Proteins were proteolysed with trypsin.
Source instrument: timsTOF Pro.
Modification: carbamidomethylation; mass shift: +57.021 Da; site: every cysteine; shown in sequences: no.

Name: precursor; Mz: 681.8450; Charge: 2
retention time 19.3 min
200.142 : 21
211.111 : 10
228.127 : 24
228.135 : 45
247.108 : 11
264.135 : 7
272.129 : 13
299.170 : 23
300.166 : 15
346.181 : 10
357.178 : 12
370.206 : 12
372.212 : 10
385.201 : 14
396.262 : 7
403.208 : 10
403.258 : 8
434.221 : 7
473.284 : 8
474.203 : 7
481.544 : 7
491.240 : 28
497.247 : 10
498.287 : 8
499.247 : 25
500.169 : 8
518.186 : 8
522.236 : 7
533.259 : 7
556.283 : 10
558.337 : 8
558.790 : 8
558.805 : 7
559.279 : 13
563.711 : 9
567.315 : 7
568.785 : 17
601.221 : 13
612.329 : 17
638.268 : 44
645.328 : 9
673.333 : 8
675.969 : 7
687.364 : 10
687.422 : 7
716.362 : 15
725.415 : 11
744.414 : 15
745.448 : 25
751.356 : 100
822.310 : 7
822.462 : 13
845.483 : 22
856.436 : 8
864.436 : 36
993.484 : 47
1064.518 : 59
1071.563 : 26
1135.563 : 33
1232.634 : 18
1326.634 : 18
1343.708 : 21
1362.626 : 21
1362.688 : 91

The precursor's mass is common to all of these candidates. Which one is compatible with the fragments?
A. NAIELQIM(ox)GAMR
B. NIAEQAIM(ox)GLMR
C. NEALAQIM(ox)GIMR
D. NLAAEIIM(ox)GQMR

NLAAEIIM(ox)GQMR, candidate D.

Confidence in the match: very strong, 99%
Annotated peaks: 200.14 [a(2)]; 211.11 [b(2)-17]; 228.14 [b(2)]; 299.17 [b(3)]; 370.21 [b(4)]; 434.22 [y(3)]; 491.24 [y(4)]; 497.25 [y(8)^2]; 499.25 [b(5)]; 559.28 [y(10)-18^2]; 612.33 [b(6)]; 638.27 [y(5)]; 673.33 [precursor-17^2]; 725.42 [b(7)]; 751.36 [y(6)]; 864.44 [y(7)]; 993.48 [y(8)]; 1064.52 [y(9)]; 1071.56 [y(10)-64]; 1135.56 [y(10)]; 1362.69 [precursor]